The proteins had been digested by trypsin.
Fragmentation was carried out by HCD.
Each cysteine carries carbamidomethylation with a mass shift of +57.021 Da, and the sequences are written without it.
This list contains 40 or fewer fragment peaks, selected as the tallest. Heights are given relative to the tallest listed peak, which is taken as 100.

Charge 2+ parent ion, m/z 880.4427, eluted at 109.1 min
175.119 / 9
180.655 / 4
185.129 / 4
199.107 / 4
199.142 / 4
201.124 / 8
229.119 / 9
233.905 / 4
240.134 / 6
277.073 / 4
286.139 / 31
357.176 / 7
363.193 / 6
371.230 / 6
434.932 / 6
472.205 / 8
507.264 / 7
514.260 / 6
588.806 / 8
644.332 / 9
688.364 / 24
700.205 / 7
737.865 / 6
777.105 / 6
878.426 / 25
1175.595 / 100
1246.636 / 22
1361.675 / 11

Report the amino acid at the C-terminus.
Arginine (R).

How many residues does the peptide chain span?
It contains 16 residues.

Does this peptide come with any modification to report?
No.

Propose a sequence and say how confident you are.
LGDLDAPTVSFHFANR [confident, 99%]

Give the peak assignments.
y(1) (175.119) | y(4) (507.264) | y(5) (644.332) | y(7) (878.426) | y(10) (1175.595) | y(11) (1246.636) | y(12) (1361.675) | y(13)^2+ (737.865) | b(3) (286.139) | b(5) (514.260) | PT internal (199.107) | TV internal (201.124) | DL internal (229.119)

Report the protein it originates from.
beta-N-acetylhexosaminidase (AZI87_06350, A0A162GSC2, Bdellovibrio bacteriovorus), residues 97 to 112; the same sequence is also encoded elsewhere (other genes: 4).